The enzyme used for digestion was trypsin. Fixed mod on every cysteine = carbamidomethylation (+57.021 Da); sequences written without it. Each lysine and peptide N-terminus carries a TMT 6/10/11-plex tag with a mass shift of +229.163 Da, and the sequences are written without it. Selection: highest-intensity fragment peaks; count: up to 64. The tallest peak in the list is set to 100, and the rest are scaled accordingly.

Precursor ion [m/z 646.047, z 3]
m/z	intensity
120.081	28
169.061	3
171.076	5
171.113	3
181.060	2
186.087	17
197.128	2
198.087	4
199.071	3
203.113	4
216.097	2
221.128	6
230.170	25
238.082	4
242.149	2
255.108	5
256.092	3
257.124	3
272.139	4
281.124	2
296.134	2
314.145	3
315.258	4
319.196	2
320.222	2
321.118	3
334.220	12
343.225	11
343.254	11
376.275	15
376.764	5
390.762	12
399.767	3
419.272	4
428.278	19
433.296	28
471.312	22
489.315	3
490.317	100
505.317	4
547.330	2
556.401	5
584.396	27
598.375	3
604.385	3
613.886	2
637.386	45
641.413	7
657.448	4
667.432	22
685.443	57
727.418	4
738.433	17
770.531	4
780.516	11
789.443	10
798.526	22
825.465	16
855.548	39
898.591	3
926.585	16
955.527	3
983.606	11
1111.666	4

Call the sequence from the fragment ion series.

Precursor m/z = 646.047, charge = 3+, neutral mass = 1935.119 Da.

The y-ion series, read from the C-terminus, with a start of 19.018 (water plus a proton):
y1 376.275: +357.257 = K(+229.16)
y2 433.296: +57.021 = G
y3 490.317: +57.021 = G
y4 637.386: +147.069 = F
y5 738.433: +101.047 = T
y6 825.465: +87.032 = S
The last y ion falls 1110.66 short of MH+, which corresponds to a stretch that the mass alone does not identify

The b ladder begins at 1.007 (a proton) and is read from the N-terminus:
b1 343.254: +342.247 = L/I with the terminal +229.16
b2 471.312: +128.058 = Q
b3 584.396: +113.084 = L/I
b4 685.443: +101.047 = T
b5 798.526: +113.083 = L/I
b6 855.548: +57.022 = G
b7 926.585: +71.037 = A
b8 983.606: +57.021 = G
b9 1111.666: +128.060 = Q

For the matched peptide, IQLTIGAGQSTFGGK, the calculated mass is 1935.120 Da. The ladders do not distinguish L from I.

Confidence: 99%
Assignments:
- 376.275: y1
- 433.296: y2
- 490.317: y3
- 637.386: y4
- 319.196: y4 2+
- 738.433: y5
- 825.465: y6
- 343.254: b1
- 471.312: b2
- 584.396: b3
- 685.443: b4
- 798.526: b5
- 855.548: b6
- 926.585: b7
- 983.606: b8
- 1111.666: b9
- 667.432: b4-H2O
- 780.516: b5-H2O
- 315.258: a1
- 556.401: a3
- 657.448: a4
- 770.531: a5
- 898.591: a7
- 171.113: int. IG
- 186.087: int. GQ
- 198.087: int. QS-H2O
- 216.097: int. QS
- 242.149: int. QL
- 257.124: int. AGQ
- 314.145: int. GAGQ
- 120.081: immonium F
- 230.170: cleaved tag